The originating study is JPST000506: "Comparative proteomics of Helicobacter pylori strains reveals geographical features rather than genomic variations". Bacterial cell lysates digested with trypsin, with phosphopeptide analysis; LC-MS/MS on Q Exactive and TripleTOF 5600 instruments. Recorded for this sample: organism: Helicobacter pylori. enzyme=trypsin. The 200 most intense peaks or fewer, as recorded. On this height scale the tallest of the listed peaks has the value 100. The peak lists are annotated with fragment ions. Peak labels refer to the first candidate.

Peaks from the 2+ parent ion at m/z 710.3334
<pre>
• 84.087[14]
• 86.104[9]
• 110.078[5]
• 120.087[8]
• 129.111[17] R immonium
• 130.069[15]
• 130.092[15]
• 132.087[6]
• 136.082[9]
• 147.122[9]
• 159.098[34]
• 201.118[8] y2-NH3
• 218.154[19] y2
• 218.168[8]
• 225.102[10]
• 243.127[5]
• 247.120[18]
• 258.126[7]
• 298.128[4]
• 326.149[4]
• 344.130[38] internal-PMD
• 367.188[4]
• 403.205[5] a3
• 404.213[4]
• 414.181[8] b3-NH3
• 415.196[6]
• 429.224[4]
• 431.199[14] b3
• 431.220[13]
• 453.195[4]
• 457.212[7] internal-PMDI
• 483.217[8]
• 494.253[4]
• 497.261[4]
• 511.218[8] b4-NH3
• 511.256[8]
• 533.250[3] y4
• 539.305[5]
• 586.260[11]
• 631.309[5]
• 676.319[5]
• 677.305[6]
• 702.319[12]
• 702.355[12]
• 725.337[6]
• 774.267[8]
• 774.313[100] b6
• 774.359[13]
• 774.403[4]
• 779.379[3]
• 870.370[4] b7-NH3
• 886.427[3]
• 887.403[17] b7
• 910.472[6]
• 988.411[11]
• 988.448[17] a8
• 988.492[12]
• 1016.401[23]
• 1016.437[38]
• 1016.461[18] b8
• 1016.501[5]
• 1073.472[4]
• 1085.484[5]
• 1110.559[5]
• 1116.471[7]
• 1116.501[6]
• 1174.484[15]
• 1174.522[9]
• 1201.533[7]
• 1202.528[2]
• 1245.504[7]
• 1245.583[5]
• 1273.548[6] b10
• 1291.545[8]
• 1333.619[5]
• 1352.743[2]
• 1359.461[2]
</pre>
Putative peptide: (pyro)-QYRPMDIEWAK
Match confidence: 99%
PTMs: cyclisation to pyroglutamate on the N-terminus
Explained intensity: 36%
Backbone bonds with an ion: 6 of 10
Taxon: Helicobacter pylori
Observed mass: 1418.652 Da
Order not fixed by the main ion series: Q1-R3, P4-D6